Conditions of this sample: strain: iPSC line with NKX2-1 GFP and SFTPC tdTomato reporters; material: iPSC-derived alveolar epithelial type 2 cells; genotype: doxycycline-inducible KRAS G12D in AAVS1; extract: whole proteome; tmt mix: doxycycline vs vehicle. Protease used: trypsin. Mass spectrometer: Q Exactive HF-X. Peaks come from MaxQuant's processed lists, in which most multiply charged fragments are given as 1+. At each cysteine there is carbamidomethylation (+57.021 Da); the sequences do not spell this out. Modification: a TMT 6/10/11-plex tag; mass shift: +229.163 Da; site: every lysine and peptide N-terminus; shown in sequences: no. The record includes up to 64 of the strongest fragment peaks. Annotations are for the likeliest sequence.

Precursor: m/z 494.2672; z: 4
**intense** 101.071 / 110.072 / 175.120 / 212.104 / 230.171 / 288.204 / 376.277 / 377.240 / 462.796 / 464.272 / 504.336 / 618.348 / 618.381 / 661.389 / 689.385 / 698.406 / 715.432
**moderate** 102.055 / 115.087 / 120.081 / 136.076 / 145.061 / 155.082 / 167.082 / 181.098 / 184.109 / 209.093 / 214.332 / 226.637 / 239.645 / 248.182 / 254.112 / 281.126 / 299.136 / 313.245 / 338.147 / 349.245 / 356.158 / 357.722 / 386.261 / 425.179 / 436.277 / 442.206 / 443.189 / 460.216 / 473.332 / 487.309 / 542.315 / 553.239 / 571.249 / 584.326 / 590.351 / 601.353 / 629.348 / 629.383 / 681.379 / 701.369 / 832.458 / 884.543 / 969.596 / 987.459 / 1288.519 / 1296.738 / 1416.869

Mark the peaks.
y1 at 376.277, y2 at 504.336, y3 at 618.381, y4 at 715.432, b1 at 377.240, b2 at 464.272, b4 at 618.348, b5 at 689.385, y2-NH3 at 487.309, y3-NH3 at 601.353, y4-NH3 at 698.406, a1 at 349.245, a2 at 436.277, a4 at 590.351, a5 at 661.389, GS internal at 145.061, PG internal at 155.082, PN-CO internal at 184.109, PN internal at 212.104, PGGS internal at 299.136, PGGSG internal at 356.158, PGGSGS internal at 443.189, immonium Q at 101.071, immonium F at 120.081, cleaved tag at 230.171

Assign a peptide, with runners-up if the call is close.
FSPGAPGGSGSQPNQK, 99%

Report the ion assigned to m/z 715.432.
The signal at m/z 715.432 corresponds to y4, namely the last 4 residues (PNQK), charge 1+.

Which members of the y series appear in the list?
y1, y2, y3 and y4.